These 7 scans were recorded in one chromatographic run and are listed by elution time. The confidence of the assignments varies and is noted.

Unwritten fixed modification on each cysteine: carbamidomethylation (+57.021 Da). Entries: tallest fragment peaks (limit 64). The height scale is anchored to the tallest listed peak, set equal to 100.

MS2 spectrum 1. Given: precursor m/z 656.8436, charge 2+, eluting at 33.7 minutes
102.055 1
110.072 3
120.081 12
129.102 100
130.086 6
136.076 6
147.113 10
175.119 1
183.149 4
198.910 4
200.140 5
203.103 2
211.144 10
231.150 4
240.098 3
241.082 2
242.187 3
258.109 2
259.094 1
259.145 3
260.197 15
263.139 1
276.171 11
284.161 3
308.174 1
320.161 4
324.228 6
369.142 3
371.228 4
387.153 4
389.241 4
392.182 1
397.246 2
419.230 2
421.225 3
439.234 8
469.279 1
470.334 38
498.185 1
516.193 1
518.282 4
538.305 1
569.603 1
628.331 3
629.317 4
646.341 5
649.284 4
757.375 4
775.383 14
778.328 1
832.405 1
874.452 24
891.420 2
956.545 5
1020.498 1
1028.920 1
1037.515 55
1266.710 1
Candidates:
* FKYVEQEELK (99%)
Formula: C61H93N13O19 | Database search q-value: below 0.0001 | Order taken from the database: F1-K2
Fragment ions: 147.113 y(1) +K; 260.197 y(2) +L; 389.241 y(3) +E; 518.282 y(4) +E; 646.341 y(5) +Q; 775.383 y(6) +E; 874.452 y(7) +V; 1037.515 y(8) +Y; 276.171 b(2) +FK; 439.234 b(3) +Y; 538.305 b(4) +V; 129.102 y(1)-H2O; 130.086 y(1)-NH3; 242.187 y(2)-H2O; 371.228 y(3)-H2O; 628.331 y(5)-H2O; 629.317 y(5)-NH3; 757.375 y(6)-H2O; 1020.498 y(8)-NH3; 259.145 b(2)-NH3; 421.225 b(3)-H2O; 240.098 int(EQ-H2O); 241.082 int(EE-H2O); 258.109 int(EQ); 259.094 int(EE); 263.139 int(YV); 369.142 int(EQE-H2O); 387.153 int(EQE); 392.182 int(YVE); 516.193 int(EQEE); 102.055 imm(E); 120.081 imm(F); 136.076 imm(Y)

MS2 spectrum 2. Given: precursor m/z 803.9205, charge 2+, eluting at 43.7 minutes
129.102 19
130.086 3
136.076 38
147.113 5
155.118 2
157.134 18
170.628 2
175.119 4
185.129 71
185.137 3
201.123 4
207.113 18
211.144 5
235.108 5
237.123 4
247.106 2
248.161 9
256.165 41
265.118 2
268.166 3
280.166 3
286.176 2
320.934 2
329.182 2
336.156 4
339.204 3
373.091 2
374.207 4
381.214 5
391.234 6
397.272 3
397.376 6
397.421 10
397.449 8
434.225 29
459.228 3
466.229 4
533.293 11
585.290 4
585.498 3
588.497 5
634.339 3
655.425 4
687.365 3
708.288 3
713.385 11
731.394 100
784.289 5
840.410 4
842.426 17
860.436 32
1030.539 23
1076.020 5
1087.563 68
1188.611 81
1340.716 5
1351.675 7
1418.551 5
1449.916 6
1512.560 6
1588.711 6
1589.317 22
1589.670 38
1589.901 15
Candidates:
* LAAYTGGIEPTVGETK (99%)
Formula: C71H115N17O25 | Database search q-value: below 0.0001 | Order taken from the database: L1-A2, G7-I8, G13-E14
Fragment ions: 147.113 y(1) +K; 248.161 y(2) +T; 434.225 y(4) +GE; 533.293 y(5) +V; 634.339 y(6) +T; 731.394 y(7) +P; 860.436 y(8) +E; 1030.539 y(10) +GI; 1087.563 y(11) +G; 1188.611 y(12) +T; 1351.675 y(13) +Y; 185.129 b(2) +LA; 256.165 b(3) +A; 129.102 y(1)-H2O; 130.086 y(1)-NH3; 713.385 y(7)-H2O; 842.426 y(8)-H2O; 157.134 a(2); 201.123 int(TV); 207.113 int(AY-CO); 235.108 int(AY); 237.123 int(YT-CO); 247.106 int(YT-H2O); 265.118 int(YT); 329.182 int(TGGI); 336.156 int(AYT); 585.290 int(PTVGET); 136.076 imm(Y)

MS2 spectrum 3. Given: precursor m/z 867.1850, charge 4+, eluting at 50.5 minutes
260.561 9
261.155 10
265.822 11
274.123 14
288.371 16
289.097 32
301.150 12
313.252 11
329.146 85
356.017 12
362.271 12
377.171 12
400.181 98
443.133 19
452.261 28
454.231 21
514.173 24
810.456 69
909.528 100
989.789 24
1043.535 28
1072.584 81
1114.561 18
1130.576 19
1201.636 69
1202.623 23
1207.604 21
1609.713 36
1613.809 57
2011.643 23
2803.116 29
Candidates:
* AVNDVICQVGQVNHEVSTQSVEYVTTRPAHK (60%)
Fragment ions: 452.261 y(4); 810.456 y(7) +TTR; 909.528 y(8) +V; 1072.584 y(9) +Y; 1201.636 y(10) +E; 400.181 b(4); 274.123 int(IC); 289.097 int(CQ); 329.146 int(VND)

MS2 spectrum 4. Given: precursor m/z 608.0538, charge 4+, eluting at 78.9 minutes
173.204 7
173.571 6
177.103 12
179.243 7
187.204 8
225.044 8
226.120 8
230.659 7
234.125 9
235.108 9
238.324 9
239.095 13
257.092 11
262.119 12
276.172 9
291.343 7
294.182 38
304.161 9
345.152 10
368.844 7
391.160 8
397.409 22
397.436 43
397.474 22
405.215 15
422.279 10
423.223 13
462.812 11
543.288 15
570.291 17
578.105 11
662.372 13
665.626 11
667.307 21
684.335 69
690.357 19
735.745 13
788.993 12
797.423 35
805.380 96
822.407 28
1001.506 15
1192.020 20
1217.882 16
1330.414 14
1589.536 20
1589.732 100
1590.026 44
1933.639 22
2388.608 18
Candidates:
* SARDIFDKNFSFGFLNFEFK (90%)
Formula: C116H161N27O31 | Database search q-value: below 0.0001 | Order taken from the database: S1-I5, K8-F12, G13-F14, F19-K20
Fragment ions: 294.182 y(2) +FK; 423.223 y(3) +E; 570.291 y(4) +F; 684.335 y(5) +N; 797.423 y(6) +L; 1001.506 y(8) +GF; 543.288 b(5); 690.357 b(6) +F; 805.380 b(7) +D; 276.172 y(2)-H2O; 405.215 y(3)-H2O; 667.307 y(5)-NH3; 391.160 int(NFE)

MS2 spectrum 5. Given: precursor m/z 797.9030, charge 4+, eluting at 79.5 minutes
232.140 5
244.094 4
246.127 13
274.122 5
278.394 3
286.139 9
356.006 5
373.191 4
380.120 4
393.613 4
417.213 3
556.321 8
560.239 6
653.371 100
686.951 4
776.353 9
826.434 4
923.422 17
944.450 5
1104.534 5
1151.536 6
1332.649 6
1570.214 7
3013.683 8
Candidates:
* CIVQSLNEIFPGLHVIGEEGDLDPGNLPR (60%)
Fragment ions: 556.321 y(5); 653.371 y(6) +P; 274.122 b(2) +CI; 373.191 b(3) +V; 944.450 b(8); 246.127 a(2); 244.094 int(NE); 286.139 int(GDL)

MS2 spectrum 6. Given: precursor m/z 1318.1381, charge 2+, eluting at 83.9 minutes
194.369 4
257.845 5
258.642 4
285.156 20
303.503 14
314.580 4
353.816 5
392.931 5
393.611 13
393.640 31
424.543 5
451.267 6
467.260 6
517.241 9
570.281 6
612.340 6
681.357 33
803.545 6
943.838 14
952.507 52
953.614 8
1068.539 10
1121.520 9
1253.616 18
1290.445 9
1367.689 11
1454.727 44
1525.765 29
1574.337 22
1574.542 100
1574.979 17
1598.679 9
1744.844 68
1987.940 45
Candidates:
* GNIYSINEGYASLWDSAITEYIR (90%)
Formula: C119H175N29O39 | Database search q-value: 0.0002 | Order taken from the database: G1-I3, Y4-I6, N7-E8, G9-L13, W14-D15, S16-I18, T19-E20, Y21-R23
Fragment ions: 451.267 y(3) +YIR; 681.357 y(5) +TE; 952.507 y(8) +SAI; 1253.616 y(10) +WD; 1744.844 y(15); 1987.940 y(17) +NE; 285.156 b(3) +GNI; 517.241 b(5)-H2O

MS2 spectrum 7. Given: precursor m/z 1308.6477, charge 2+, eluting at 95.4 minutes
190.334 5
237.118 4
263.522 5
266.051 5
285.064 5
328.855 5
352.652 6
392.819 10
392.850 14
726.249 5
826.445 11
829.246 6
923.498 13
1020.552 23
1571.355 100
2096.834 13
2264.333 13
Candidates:
* QLFYWDALGEFPEPPPPPIQFQ (60%)
Fragment ions: 826.445 y(7); 923.498 y(8) +P; 1020.552 y(9) +P

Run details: The sample comes from Schistosoma mansoni. Recorded for this sample: material: esophageal fragment; time: adult, 45 days after mouse infection. Digestion was done with trypsin.